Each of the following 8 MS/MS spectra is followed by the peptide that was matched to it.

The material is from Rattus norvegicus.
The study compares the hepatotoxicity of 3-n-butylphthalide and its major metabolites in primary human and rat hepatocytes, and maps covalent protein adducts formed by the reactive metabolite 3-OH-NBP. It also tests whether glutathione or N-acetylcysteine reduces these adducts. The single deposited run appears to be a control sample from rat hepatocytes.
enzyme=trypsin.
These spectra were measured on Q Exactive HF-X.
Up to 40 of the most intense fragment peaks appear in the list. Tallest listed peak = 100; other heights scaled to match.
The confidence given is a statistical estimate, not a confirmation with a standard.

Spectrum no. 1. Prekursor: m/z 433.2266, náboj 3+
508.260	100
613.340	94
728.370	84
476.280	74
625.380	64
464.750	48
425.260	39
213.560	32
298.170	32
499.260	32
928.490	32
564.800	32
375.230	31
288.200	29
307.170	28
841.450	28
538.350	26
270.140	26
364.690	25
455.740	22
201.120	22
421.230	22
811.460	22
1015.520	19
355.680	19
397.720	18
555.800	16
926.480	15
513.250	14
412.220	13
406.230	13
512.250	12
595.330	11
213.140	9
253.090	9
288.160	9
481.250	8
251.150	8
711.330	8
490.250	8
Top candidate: NVASDWSIHLR
Conf.: confident
Elemental formula: C57H88N18O17; Calculated monoisotopic mass: 1296.6575 Da; Bond coverage: 6 of 10; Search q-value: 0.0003; Measured neutral mass: 1296.658 Da
Ion assignments:
mz,ion
625.380,y(5)
425.260,y(3)
288.200,y(2)
538.350,y(4)
811.460,y(6)
397.720,y(6)-NH3++
926.480,y(7)
406.230,y(6)++

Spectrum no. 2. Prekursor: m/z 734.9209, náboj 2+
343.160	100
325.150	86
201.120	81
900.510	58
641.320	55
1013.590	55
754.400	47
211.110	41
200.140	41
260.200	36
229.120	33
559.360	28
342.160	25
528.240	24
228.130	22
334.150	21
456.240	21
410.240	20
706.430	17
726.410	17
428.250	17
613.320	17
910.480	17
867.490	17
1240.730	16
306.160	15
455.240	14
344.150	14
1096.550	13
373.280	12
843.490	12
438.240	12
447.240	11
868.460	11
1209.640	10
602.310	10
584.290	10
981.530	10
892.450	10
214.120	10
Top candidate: EVNILGHFWIIK
Conf.: confident
Elemental formula: C72H109N17O16; Calculated monoisotopic mass: 1467.8238 Da; Bond coverage: 9 of 11; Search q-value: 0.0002; Species: Rattus norvegicus; Measured neutral mass: 1467.827 Da
Ion assignments:
mz,ion
343.160,b(3)
325.150,b(3)-H2O
201.120,a(2)
900.510,y(7)
1013.590,y(8)
211.110,b(2)-H2O
260.200,y(2)
229.120,b(2)
559.360,y(4)
456.240,b(4)
706.430,y(5)
726.410,prec-NH3++
428.250,a(4)
910.480,b(8)
1240.730,y(10)
455.240,LGHF internal
1096.550,b(9)
373.280,y(3)
843.490,y(6)
438.240,b(4)-H2O
447.240,FWI internal
1209.640,b(10)
892.450,b(8)-H2O
214.120,VN internal

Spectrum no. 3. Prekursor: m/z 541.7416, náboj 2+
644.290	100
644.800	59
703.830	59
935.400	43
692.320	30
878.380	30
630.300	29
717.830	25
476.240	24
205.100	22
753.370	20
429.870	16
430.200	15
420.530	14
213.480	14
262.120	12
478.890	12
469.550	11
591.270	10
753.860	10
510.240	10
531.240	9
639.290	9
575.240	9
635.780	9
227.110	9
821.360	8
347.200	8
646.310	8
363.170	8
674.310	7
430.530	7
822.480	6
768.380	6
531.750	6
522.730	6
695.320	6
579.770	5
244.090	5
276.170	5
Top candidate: FGGETDEATR
Conf.: confident
Elemental formula: C44H67N13O19; Calculated monoisotopic mass: 1081.4676 Da; Bond coverage: 8 of 9; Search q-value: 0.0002; Species: Rattus norvegicus; Measured neutral mass: 1081.469 Da
Ion assignments:
mz,ion
935.400,y(9)
692.320,y(6)
878.380,y(8)
476.240,y(4)
205.100,b(2)
262.120,b(3)
591.270,y(5)
821.360,y(7)
347.200,y(3)
674.310,y(6)-H2O
244.090,GGE internal
276.170,y(2)

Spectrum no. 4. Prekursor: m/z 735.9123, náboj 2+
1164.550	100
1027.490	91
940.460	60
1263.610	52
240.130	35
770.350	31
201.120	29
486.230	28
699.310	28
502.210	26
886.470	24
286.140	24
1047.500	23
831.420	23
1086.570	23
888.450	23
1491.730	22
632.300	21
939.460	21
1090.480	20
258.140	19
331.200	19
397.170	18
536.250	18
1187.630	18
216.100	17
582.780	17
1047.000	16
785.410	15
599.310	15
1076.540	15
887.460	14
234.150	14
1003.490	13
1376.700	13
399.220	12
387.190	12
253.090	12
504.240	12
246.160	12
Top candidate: AVLTSLTSVLHDSK
Conf.: fairly confident
Elemental formula: C64H111N17O22; Calculated monoisotopic mass: 1469.8090 Da; Bond coverage: 6 of 13; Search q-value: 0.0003; Species: Rattus norvegicus; Measured neutral mass: 1469.810 Da
Ion assignments:
mz,ion
486.230,y(4)
886.470,y(8)
1086.570,y(10)
1187.630,y(11)
785.410,y(7)
599.310,y(5)

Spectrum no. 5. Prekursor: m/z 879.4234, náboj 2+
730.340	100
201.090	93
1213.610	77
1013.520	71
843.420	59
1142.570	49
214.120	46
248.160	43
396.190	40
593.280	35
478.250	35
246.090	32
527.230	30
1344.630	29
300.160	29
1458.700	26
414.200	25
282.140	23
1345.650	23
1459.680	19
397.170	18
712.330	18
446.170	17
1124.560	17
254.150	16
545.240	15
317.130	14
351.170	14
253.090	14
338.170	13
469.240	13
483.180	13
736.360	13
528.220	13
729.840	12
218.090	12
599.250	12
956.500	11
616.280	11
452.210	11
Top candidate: EAVNMAEGIIHDTETK
Conf.: confident
Elemental formula: C73H120N20O28S; Calculated monoisotopic mass: 1756.8302 Da; Bond coverage: 12 of 15; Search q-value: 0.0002; Species: Rattus norvegicus; Measured neutral mass: 1756.832 Da
Ion assignments:
mz,ion
730.340,y(6)
201.090,b(2)
1213.610,y(11)
1013.520,y(9)
843.420,y(7)
1142.570,y(10)
214.120,VN internal
248.160,y(2)
396.190,b(4)-H2O
593.280,y(5)
478.250,y(4)
246.090,NM internal
527.230,b(5)-H2O
1344.630,y(12)
300.160,b(3)
1458.700,y(13)
414.200,b(4)
282.140,b(3)-H2O
397.170,b(4)-NH3
712.330,y(6)-H2O
446.170,NMAE internal
1124.560,y(10)-H2O
545.240,b(5)
317.130,NMA internal
528.220,b(5)-NH3
729.840,y(13)++
599.250,b(6)-NH3
956.500,y(8)
616.280,b(6)

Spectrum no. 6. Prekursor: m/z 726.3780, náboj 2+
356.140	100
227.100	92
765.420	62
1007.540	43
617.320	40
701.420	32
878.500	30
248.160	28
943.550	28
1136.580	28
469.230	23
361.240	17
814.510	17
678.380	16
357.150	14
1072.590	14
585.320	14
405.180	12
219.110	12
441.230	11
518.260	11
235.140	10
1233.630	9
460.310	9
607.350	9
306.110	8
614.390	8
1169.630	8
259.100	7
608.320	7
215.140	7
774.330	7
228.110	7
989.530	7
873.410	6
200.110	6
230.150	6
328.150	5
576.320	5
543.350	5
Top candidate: FAPEEISAM(+15.99)VLTK
Conf.: confident
Elemental formula: C65H106N14O21S; Calculated monoisotopic mass: 1450.7378 Da; Bond coverage: 10 of 12; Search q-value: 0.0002; Species: Rattus norvegicus; Measured neutral mass: 1450.741 Da
Ion assignments:
mz,ion
227.100,PE internal
765.420,y(7)
1007.540,y(9)
617.320,y(11)++
701.420,y(7)-CH4SO
878.500,y(8)
248.160,y(2)
1136.580,y(10)
469.230,PEEI internal
361.240,y(3)
678.380,y(6)
585.320,y(11)-CH4SO++
405.180,SAM(+15.99)V internal
219.110,b(2)
1233.630,y(11)
460.310,y(4)
607.350,y(5)
306.110,SAM(+15.99) internal
1169.630,y(11)-CH4SO
608.320,y(11)-H2O++
215.140,LT internal
989.530,y(9)-H2O
230.150,y(2)-H2O
543.350,y(5)-CH4SO

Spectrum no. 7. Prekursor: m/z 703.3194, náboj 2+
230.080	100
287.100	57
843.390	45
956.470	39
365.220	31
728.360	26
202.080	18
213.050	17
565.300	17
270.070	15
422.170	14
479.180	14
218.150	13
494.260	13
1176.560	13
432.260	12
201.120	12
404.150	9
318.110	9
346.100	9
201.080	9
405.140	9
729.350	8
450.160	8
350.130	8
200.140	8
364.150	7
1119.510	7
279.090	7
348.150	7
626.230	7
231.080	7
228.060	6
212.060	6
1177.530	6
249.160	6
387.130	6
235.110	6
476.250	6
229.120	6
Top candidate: NDGYIDYAEFAK
Conf.: confident
Elemental formula: C64H88N14O22; Calculated monoisotopic mass: 1404.6198 Da; Bond coverage: 9 of 11; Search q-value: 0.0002; Species: Rattus norvegicus; Measured neutral mass: 1404.624 Da
Ion assignments:
mz,ion
230.080,b(2)
287.100,b(3)
843.390,y(7)
956.470,y(8)
365.220,y(3)
728.360,y(6)
202.080,a(2)
213.050,b(2)-NH3
565.300,y(5)
270.070,b(3)-NH3
422.170,a(4)
479.180,DYAE internal
218.150,y(2)
494.260,y(4)
1176.560,y(10)
201.120,y(2)-NH3
450.160,b(4)
200.140,y(2)-H2O
364.150,YAE internal
235.110,YA internal
476.250,y(4)-H2O
229.120,ID internal

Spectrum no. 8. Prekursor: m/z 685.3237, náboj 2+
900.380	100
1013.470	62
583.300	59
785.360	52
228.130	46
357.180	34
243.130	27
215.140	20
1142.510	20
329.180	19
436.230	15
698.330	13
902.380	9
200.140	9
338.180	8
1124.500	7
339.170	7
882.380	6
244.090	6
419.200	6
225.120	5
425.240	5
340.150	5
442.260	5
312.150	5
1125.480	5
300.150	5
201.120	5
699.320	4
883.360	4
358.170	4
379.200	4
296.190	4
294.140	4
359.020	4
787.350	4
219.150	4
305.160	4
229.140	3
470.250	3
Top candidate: GGLEIDSDFGGFR
Conf.: confident
Elemental formula: C60H88N16O21; Calculated monoisotopic mass: 1368.6310 Da; Bond coverage: 7 of 12; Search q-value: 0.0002; Species: Rattus norvegicus; Measured neutral mass: 1368.633 Da
Ion assignments:
mz,ion
900.380,y(8)
1013.470,y(9)
583.300,y(5)
785.360,y(7)
228.130,b(3)
357.180,b(4)
1142.510,y(10)
329.180,a(4)
436.230,y(4)
698.330,y(6)
200.140,a(3)
1124.500,y(10)-H2O
339.170,b(4)-H2O
882.380,y(8)-H2O
419.200,y(4)-NH3
1125.480,y(10)-NH3
883.360,y(8)-NH3
787.350,b(8)
305.160,y(2)-NH3